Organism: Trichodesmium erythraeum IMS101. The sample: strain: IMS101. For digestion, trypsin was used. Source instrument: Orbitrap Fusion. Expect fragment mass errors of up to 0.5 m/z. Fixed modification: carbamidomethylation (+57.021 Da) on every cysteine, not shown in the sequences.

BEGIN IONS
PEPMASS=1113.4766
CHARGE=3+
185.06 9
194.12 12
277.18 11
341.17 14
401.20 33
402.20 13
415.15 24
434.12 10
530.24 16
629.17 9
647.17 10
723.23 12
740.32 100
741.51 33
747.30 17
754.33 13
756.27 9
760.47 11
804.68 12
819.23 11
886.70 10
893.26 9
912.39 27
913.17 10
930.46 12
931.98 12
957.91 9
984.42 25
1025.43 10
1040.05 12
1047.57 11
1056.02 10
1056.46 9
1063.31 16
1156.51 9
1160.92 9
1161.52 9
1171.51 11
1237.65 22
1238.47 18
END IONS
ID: YLISMDENSENNADSDDSTPDIGDPIEPER
Conf.: probable
Precursor mass error: +0.8 ppm | Matched intensity: 44% | Protein match: peptidylprolyl isomerase (Tery_2705, Q111D0) | Neutral mass: 3337.408 Da | Residues whose order the peaks leave open: Y1-L2, I3-D6, E7-T19, P20-I22, G23-D24, P25-I26, P28-R30
Fragment annotation:
277.18 b2
401.20 y3
530.24 y4
723.23 b6
740.32 y6
741.51 y6 isotope
912.39 y8
1025.43 y9 or a9
1237.65 y11
1238.47 y11 isotope